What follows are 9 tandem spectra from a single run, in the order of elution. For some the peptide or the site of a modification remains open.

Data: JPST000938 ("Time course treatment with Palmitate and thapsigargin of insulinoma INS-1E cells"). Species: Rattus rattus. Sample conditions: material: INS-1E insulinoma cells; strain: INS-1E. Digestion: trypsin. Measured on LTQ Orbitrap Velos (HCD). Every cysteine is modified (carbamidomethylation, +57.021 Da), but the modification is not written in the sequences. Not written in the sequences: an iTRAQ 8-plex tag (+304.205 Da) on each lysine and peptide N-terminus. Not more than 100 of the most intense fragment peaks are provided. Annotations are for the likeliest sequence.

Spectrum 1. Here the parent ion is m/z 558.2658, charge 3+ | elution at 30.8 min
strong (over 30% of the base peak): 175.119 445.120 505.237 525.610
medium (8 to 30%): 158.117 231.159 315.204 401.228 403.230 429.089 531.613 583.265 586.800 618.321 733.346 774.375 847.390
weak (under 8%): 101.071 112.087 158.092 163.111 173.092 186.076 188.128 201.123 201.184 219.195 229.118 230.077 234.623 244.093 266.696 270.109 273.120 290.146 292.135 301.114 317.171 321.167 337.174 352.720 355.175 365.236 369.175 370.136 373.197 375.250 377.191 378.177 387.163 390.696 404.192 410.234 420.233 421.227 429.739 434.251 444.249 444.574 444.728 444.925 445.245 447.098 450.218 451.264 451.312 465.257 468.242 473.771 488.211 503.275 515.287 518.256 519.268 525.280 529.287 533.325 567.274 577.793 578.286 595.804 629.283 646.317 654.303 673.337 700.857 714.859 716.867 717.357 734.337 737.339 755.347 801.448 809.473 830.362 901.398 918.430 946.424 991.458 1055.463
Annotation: 175.119 y1 | 505.237 y4 | 583.265 b2 | 618.321 y5 | 847.390 y7 | 733.346 y6 | 737.339 b4-H2O | 404.192 y3 | 273.120 y2-NH3 | 290.146 y2 | 158.092 y1-NH3 | 755.347 b4 | 1055.463 b7 | 830.362 y7-NH3 | 654.303 b3 | 488.211 y4-NH3 | 918.430 y8 | 387.163 y3-NH3 | 112.087 imm. R-NH3 | 734.337 y6 13C | 301.114 int. AND | 901.398 y8-NH3 | 468.242 b1
Proposed peptide: M[Dioxidation]DATANDITNDR (confidence 90%)

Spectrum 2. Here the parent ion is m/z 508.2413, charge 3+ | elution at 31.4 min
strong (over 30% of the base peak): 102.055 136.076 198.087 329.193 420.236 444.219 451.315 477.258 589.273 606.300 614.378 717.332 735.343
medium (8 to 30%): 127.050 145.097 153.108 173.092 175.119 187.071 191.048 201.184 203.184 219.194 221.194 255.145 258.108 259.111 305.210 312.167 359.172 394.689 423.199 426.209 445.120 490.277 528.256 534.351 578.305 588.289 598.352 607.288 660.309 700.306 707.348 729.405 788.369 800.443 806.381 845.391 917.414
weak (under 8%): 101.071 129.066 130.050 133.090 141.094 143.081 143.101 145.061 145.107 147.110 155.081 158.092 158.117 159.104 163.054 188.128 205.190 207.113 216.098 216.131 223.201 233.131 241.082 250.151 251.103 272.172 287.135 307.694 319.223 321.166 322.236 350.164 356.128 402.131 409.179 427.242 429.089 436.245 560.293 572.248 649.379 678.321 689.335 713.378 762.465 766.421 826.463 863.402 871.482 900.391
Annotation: no ion series assigned
Proposed peptide: no reliable match

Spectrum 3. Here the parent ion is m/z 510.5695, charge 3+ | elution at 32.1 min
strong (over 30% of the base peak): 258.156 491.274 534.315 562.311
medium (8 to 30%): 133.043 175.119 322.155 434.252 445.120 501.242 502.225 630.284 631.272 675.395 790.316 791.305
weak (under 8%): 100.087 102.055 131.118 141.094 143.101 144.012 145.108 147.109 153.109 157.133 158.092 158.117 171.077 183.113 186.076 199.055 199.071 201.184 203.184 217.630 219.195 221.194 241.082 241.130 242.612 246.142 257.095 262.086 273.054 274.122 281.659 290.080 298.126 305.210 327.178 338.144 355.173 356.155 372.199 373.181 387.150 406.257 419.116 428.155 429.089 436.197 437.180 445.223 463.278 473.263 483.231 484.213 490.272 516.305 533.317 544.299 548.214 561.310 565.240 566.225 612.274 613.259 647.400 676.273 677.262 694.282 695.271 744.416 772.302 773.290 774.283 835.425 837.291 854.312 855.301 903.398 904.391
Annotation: 562.311 b3 | 491.274 b2 | 258.156 y2-CH4SO | 534.315 a3 | 322.155 y2 | 133.043 imm. C(cam) | 675.395 b4 | 434.252 b1 | 791.305 y6-CH4SO | 631.272 y5-CH4SO | 175.119 y1 | 502.225 y4-CH4SO | 373.181 y3-CH4SO | 647.400 a4 | 695.271 y5 | 566.225 y4 | 437.180 y3 | 290.080 int. CE | 855.301 y6 | 102.055 imm. E | 262.086 int. CE-CO | 544.299 b3-H2O | 904.391 y7-CH4SO | 305.210 whole tag | 274.122 int. LC | 158.092 y1-NH3 | 835.425 b5 | 406.257 a1 | 677.262 y5-H2O | 419.116 int. CEE | 428.155 y6^2 | 473.263 b2-H2O | 837.291 y6-H2O | 548.214 y4-H2O | 463.278 a2
Proposed peptide: EGALCEEN[Deamidated]M[Oxidation]R (confidence 75%); or EGALCEENM[Oxidation]R at M+1 (confidence 10%)

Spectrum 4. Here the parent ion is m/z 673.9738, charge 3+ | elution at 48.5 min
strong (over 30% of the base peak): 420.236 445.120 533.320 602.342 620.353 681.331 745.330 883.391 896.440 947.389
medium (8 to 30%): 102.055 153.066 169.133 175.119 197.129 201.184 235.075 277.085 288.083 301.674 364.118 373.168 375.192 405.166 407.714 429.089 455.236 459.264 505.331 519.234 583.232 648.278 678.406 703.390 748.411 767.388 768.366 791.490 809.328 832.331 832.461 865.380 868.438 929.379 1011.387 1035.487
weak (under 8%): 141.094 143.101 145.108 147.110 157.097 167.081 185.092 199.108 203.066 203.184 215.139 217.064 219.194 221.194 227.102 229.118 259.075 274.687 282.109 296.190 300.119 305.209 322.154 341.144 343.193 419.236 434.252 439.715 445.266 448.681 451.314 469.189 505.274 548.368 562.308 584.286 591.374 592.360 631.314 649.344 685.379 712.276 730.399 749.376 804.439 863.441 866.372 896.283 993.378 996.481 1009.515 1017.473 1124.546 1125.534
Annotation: 420.236 b1 | 533.320 b2 | 896.440 b5 | 602.342 b3-H2O | 620.353 b3 | 767.388 b4 | 405.166 y6^2 | 809.328 y6 | 175.119 y1 | 364.118 int. SM[Oxidation]E | 1011.387 y8 | 102.055 imm. E | 703.390 b4-CH4SO | 583.232 y4 | 868.438 a5 | 505.331 a2 | 712.276 y5 | 749.376 b4-H2O | 305.209 whole tag | 1124.546 b7 | 592.360 a3 | 993.378 y8-H2O | 282.109 int. DSP-H2O | 469.189 y3 | 448.681 y7^2 | 300.119 int. DSP | 1009.515 b6 | 341.144 int. PEN | 1125.534 b7 13C
Proposed peptide: DISM[Oxidation]EIDSPENM[Dioxidation]MR (confidence 55%); or DISM[Oxidation]EIDSPENMM[Dioxidation]R (confidence 35%)

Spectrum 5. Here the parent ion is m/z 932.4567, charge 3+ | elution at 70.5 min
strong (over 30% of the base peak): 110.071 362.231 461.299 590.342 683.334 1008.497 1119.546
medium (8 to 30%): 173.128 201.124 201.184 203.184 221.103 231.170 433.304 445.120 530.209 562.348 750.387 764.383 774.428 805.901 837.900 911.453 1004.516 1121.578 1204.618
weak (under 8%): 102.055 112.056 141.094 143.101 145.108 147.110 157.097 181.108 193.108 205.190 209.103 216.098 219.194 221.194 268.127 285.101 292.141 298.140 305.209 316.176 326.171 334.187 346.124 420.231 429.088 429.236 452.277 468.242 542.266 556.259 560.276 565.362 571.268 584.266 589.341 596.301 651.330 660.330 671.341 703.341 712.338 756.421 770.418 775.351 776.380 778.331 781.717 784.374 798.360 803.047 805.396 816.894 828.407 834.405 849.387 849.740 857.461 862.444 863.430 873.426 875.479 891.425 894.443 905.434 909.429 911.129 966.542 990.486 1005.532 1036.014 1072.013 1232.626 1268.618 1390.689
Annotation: no ion series assigned
Proposed peptide: not identified

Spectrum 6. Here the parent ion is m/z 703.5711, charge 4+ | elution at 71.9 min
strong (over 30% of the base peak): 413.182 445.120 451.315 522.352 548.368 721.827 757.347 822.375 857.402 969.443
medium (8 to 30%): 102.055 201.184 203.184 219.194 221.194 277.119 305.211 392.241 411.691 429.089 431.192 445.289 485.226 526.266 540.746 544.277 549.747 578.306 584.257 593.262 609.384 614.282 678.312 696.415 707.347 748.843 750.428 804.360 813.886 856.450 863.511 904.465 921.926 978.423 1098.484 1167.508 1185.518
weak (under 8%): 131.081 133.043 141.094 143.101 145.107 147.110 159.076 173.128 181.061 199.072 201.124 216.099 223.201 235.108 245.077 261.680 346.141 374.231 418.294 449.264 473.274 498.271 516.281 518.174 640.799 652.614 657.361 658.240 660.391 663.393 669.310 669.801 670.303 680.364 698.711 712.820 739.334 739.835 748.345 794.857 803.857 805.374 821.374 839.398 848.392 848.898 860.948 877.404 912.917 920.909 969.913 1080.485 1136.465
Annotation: 822.375 b5 | 757.347 y11^2 | 451.315 y1 | 721.827 y10^2 | 522.352 y2 | 857.402 y13^2 | 969.443 b6 | 609.384 y3 | 578.306 b3 | 1167.508 b8-H2O | 614.282 y8^2 | 707.347 b4 | 696.415 y4 | 921.926 y14^2 | 102.055 imm. E | 813.886 y12^2 | 392.241 b1 | 804.360 b5-H2O | 1098.484 b7 | 305.211 whole tag | 1185.518 b8 | 678.312 y9^2 | 856.450 y5 | 277.119 int. FE | 540.746 y7^2 | 748.843 y11-H2O^2 13C | 235.108 int. FS | 748.345 y11-H2O^2 | 173.128 int. SL-CO | 912.917 y14-H2O^2 | 449.264 b2 | 133.043 imm. C(cam) | 848.898 y13-H2O^2 13C | 201.124 int. SL | 245.077 int. ED | 805.374 y12-NH3^2 | 131.081 int. AS-CO | 159.076 int. AS | 848.392 y13-H2O^2 | 669.310 y9-H2O^2 | 670.303 y9-NH3^2 13C | 261.680 y2^2 | 712.820 y10-H2O^2 | 216.099 int. SQ | 1080.485 y7 | 669.801 y9-NH3^2
Proposed peptide: SGEEDFESLASQFSDCSSAK plus a sodium ion in place of a proton (+21.982 Da), site not determined (confidence 90%)

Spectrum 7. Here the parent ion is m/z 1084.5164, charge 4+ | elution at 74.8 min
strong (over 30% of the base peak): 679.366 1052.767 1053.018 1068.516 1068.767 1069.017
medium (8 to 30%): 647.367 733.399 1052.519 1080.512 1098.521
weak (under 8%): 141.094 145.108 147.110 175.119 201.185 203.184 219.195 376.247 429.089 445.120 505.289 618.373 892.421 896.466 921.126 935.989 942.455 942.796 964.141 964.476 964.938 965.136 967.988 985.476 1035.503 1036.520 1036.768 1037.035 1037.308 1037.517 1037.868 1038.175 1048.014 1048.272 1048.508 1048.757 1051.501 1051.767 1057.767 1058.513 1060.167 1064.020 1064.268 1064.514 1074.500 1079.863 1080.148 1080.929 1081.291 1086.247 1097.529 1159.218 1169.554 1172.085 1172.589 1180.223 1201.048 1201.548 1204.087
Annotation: 1069.017 precursor-CH4SO^4 13C2 | 1068.767 precursor-CH4SO^4 13C | 679.366 y12^2 | 1068.516 precursor-CH4SO^4 | 647.367 y12-CH4SO^2 | 1080.512 b7-H2O | 1098.521 b7 | 733.399 b4 | 964.938 b14^2 | 175.119 y1 | 376.247 b1 | 505.289 b2 | 618.373 b3 | 942.796 y24^3 13C | 1172.589 y21-CH4SO^2 13C | 1169.554 b8 | 1201.548 y31^3 | 985.476 y25^3 | 892.421 y8 | 1172.085 y21-CH4SO^2 | 942.455 y24^3 | 896.466 b5 | 1204.087 y21^2
Proposed peptide: AEIDYSDAPDEFRDPLMDTLM[Dioxidation]TDPVRLPSGTIM[Oxidation]DR (confidence 15%); or AEIDYSDAPDEFRDPLM[Dioxidation]DTLMTDPVRLPSGTIM[Oxidation]DR (confidence 15%); or something unlisted (confidence 70%)

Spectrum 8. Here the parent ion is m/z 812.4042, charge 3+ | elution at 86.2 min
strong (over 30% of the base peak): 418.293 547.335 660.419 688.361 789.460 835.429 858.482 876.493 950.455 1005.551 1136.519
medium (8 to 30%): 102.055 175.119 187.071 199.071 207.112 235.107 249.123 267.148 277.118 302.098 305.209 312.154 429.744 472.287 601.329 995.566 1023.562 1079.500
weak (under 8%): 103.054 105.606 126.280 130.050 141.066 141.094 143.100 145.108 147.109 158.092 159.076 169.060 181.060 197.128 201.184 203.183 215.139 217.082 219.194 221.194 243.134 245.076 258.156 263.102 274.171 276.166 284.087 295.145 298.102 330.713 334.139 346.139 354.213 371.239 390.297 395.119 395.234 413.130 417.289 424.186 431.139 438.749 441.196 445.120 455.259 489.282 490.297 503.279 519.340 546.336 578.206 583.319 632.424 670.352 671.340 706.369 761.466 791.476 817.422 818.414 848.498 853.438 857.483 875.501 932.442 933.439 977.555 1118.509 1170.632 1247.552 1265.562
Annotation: no ion series assigned
Proposed peptide: none found

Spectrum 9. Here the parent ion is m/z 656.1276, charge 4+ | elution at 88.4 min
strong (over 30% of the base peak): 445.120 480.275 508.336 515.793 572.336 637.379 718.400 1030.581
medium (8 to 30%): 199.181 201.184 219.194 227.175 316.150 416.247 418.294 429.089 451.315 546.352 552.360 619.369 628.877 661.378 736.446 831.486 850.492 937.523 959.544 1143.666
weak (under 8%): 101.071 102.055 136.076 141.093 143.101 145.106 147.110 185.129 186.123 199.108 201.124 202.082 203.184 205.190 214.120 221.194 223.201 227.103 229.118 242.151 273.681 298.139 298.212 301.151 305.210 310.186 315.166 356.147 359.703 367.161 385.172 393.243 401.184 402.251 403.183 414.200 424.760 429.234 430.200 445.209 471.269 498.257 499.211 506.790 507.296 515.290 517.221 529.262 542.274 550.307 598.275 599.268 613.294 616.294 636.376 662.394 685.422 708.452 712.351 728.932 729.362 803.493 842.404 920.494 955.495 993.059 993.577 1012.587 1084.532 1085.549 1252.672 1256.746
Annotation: 637.379 y3 | 508.336 y2 | 1030.581 b7 | 718.400 b4 | 1143.666 b8 | 418.294 b1 | 831.486 b5 | 546.352 b2 | 451.315 y1 | 619.369 y3-H2O | 937.523 y6 | 736.446 y4 | 959.544 b6 | 316.150 int. ISD | 850.492 y5 | 661.378 b3 | 199.181 int. LL-CO | 227.175 int. LL | 201.124 int. IS | 429.234 int. LISD | 305.210 whole tag | 315.166 int. LSN | 1256.746 b9 | 229.118 int. DL | 101.071 imm. Q | 202.082 int. SN | 242.151 int. LQ | 186.123 int. NV-CO | 298.139 int. ISD-H2O | 298.212 int. ALL | 102.055 imm. E | 414.200 int. QN[Deamidated]GL | 803.493 a5 | 310.186 y3-H2O^2 | 920.494 y6-NH3 | 301.151 int. SNV | 214.120 int. NV | 403.183 int. SDLS | 1252.672 y9 | 185.129 int. AL
Proposed peptide: LQN[Deamidated]GLQALLISDLSNVEGK (confidence 99%)